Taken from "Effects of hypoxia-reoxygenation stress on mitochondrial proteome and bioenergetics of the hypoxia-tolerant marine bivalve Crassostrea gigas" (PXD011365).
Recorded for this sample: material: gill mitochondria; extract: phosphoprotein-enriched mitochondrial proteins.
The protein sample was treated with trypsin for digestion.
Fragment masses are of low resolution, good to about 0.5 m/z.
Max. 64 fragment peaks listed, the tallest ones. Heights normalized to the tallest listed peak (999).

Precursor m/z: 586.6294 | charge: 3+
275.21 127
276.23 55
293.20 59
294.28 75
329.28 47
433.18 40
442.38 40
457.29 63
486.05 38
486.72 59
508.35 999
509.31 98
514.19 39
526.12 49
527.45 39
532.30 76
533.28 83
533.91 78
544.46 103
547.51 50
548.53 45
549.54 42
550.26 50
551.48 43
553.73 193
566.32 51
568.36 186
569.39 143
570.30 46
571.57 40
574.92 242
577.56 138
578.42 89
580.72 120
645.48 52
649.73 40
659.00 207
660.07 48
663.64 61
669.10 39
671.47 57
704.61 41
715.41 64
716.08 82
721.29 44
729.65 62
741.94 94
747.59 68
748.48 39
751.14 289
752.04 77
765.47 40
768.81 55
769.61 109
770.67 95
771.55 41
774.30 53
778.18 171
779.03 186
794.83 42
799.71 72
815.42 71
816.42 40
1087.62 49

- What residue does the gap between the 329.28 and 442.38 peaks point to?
  The residue mass of leucine or isoleucine (L/I) is 113.08, which matches the gap of 113.10.

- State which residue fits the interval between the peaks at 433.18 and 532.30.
  The difference is 99.12, which corresponds to valine (V), residue mass 99.07.

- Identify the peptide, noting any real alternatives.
  C[Carbamidomethyl]PAITKPTDELVNDGK
Estimated probability: 99%

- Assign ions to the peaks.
  329.28 b3; 433.18 y4; 442.38 b4; 532.30 y5; 544.46 y10^2; 580.72 precursor-H2O^3; 645.48 y6; 659.00 y12^2; 671.47 b6; 715.41 y13^2; 741.94 y14-H2O^2; 751.14 y14^2; 774.30 y7; 778.18 b14^2; 1087.62 y10